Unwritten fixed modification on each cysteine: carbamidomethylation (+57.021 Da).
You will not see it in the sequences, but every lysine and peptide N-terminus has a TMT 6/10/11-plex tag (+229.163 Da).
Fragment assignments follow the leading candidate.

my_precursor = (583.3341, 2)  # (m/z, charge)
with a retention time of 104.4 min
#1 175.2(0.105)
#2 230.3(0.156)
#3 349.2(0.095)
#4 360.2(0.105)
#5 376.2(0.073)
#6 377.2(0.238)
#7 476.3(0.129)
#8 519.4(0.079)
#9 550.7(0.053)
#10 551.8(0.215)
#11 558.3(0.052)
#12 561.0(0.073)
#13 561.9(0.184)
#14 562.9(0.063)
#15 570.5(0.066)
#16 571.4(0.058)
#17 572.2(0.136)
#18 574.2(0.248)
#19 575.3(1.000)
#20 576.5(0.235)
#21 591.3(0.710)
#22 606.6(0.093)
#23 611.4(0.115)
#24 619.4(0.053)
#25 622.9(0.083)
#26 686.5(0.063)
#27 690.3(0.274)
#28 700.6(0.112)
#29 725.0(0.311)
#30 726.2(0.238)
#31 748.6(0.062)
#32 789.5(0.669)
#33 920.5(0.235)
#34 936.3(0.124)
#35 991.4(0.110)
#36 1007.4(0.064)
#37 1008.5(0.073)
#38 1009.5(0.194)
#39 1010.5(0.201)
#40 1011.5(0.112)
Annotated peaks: 175.2 [y1 +R], 575.3 [y5], 690.3 [y6 +D], 789.5 [y7 +V], 591.3 [b3 +FVD], 920.5 [b6 +VVM], 360.2 [y3-NH3], 558.3 [y5-NH3], 349.2 [a1], 377.2 [b1 or y3], 476.3 [y4 or b2], 574.2 [precursor-H2O²⁺]
Possible identities:
1. FVDVVMAR (0.99)
Monoisotopic mass: 1164.6528 Da | Precursor error: +0.7 ppm | Intensity explained: 53% | Backbone bonds with an ion: 5 of 7 | Source protein: ornithine carbamoyltransferase (PAPYR_1385, A0ABQ8UXT3) | Observed mass: 1164.654 Da | Order taken from the database: V4-M6

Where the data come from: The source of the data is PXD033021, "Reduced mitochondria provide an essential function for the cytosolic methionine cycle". Sample species: Paratrimastix pyriformis. Proteolysis was carried out with trypsin. Which instrument and fragmentation? Orbitrap Fusion and CID. MS2 resolution: low (0.5 m/z tolerance).